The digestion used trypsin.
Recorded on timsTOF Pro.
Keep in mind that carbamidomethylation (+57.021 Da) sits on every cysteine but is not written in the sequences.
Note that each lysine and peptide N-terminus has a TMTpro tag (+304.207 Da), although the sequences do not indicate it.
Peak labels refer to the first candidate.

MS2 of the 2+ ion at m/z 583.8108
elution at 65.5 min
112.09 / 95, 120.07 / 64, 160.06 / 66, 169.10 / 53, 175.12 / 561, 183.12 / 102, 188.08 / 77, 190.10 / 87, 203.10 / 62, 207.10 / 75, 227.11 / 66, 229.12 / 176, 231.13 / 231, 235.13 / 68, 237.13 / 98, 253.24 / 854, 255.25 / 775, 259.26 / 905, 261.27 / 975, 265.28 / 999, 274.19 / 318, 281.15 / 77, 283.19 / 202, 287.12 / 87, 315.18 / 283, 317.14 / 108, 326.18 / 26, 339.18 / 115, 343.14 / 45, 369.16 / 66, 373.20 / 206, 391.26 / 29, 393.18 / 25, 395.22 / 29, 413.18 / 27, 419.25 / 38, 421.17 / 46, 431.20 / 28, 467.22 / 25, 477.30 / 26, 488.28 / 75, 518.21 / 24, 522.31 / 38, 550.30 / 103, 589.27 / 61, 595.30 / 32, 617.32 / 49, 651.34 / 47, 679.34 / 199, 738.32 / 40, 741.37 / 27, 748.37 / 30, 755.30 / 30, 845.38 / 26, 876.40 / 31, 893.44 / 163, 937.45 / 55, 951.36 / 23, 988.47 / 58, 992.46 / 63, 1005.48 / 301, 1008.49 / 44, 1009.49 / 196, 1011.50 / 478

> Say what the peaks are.
175.12: y1+, 274.19: y2+, 488.28: y4+, 617.32: y5+, 748.37: y6+, 419.25: b1+, 550.30: b2+, 679.34: b3+, 893.44: b5+, 876.40: b5-NH3+, 391.26: a1+, 522.31: a2+, 651.34: a3+, 112.09: immonium R-NH3

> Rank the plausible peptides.
NMEVDVR
P(correct): 0.95
Could also be: none